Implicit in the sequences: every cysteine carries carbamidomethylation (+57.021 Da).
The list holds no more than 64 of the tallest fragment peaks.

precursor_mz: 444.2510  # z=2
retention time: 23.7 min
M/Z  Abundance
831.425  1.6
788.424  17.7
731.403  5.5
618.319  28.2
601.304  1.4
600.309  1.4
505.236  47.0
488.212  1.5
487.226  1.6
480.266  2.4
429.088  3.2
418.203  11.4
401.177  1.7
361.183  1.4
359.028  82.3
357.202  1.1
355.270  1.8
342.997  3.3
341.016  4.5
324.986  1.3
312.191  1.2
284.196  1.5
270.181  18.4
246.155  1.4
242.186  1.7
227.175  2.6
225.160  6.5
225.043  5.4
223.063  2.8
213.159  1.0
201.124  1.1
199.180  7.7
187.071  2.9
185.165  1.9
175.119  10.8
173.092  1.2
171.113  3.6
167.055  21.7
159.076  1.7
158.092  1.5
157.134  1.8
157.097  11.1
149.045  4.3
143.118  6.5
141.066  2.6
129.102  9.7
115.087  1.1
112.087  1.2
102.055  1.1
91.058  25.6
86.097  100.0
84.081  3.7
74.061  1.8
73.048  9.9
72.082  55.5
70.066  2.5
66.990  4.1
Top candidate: VGLLSGGER
Confidence: firm
Also possible: none found
Calculated monoisotopic mass: 886.4872 Da; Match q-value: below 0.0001; Organism: Caulobacter vibrioides; Order taken from the database: G7-E8
Explained peaks: V immonium (72.082), L/I immonium (86.097), E immonium (102.055), R-NH3 immonium (112.087), a2 (129.102), int. GL-CO (143.118), b2 (157.097), y1-NH3 (158.092), int. GE-CO (159.076), int. GL (171.113), y1 (175.119), int. GE (187.071), int. LL-CO (199.180), int. LS (201.124), int. LL (227.175), a3 (242.186), b3 (270.181), int. GLL (284.196), y7-H2O++ (357.202), y3 (361.183), y4-NH3 (401.177), y4 (418.203), y5-H2O (487.226), y5-NH3 (488.212), y5 (505.236), y6-H2O (600.309), y6 (618.319), y7 (731.403), y8 (788.424)

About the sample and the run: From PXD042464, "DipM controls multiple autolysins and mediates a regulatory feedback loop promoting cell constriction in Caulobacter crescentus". Sample from Caulobacter vibrioides. Sample details: strain: NA1000 derivative; material: cells; extract: anti-FLAG co-immunoprecipitation after formaldehyde crosslinking. Enzymatic digestion was performed using trypsin. Instrument used: Q Exactive Plus. Fragmentation used: HCD.